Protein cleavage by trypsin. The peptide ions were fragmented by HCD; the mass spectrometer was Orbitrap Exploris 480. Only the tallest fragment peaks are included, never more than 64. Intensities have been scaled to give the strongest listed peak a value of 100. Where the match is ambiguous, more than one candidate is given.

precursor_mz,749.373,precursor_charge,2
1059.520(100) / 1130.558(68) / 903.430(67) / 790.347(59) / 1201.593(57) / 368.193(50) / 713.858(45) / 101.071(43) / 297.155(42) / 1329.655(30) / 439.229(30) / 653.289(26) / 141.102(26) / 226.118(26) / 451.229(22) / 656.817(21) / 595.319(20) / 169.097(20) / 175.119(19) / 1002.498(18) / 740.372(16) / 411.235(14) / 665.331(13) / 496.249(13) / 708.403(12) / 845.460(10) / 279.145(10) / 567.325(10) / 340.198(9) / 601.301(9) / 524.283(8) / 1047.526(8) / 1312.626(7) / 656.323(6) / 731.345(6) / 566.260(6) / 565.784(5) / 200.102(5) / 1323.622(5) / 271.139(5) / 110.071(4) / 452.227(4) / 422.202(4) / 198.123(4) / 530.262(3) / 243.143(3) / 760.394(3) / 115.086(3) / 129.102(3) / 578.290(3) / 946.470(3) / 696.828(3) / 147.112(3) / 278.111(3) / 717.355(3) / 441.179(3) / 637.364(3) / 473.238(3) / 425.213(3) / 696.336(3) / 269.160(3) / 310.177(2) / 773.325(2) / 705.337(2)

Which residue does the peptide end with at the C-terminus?
Arginine, written R.

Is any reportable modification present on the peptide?
None to report.

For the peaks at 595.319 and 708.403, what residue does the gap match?
Delta = 113.084; match: leucine or isoleucine (L/I) (residue mass 113.084).

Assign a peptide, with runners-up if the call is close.
APQAAGVIHSDFER
Est. probability: 0.99

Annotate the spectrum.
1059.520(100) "y9" / 1130.558(68) "y10" / 903.430(67) "y7" / 790.347(59) "y6" / 1201.593(57) "y11" / 368.193(50) "b4" / 713.858(45) "y13^2" / 101.071(43) "imm(Q)" / 297.155(42) "b3" / 1329.655(30) "y12" / 439.229(30) "b5" / 653.289(26) "y5" / 141.102(26) "a2" / 226.118(26) "internal-PQ" / 451.229(22) "y3" / 656.817(21) "y12-NH3^2" / 595.319(20) "b7" / 169.097(20) "b2" / 175.119(19) "y1" / 1002.498(18) "y8" / 740.372(16) "precursor-H2O^2" / 411.235(14) "a5" / 665.331(13) "y12^2" / 496.249(13) "b6" / 708.403(12) "b8" / 845.460(10) "b9" / 279.145(10) "b3-H2O" / 567.325(10) "a7" / 340.198(9) "a4" / 601.301(9) "y11^2" / 524.283(8) "internal-PQAAGV" / 1047.526(8) "b11" / 1312.626(7) "y12-NH3" / 656.323(6) "y12-H2O^2" / 731.345(6) "unassigned" / 566.260(6) "y4" / 565.784(5) "y10^2" / 200.102(5) "internal-QA" / 1323.622(5) "b13" / 271.139(5) "internal-QAA" / 110.071(4) "imm(H)" / 452.227(4) "unassigned" / 422.202(4) "b5-NH3" / 198.123(4) "internal-PQ-CO" / 530.262(3) "y9^2" / 243.143(3) "unassigned" / 760.394(3) "unassigned" / 115.086(3) "unassigned" / 129.102(3) "unassigned" / 578.290(3) "b7-NH3" / 946.470(3) "unassigned" / 696.828(3) "unassigned" / 147.112(3) "unassigned" / 278.111(3) "unassigned" / 717.355(3) "unassigned" / 441.179(3) "unassigned" / 637.364(3) "unassigned" / 473.238(3) "unassigned" / 425.213(3) "internal-PQAAG" / 696.336(3) "unassigned" / 269.160(3) "a3" / 310.177(2) "unassigned" / 773.325(2) "y6-NH3" / 705.337(2) "y13-NH3^2"

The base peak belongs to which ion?
The peak at m/z 1059.520 is y9: the last 9 residues (GVIHSDFER), charge 1+.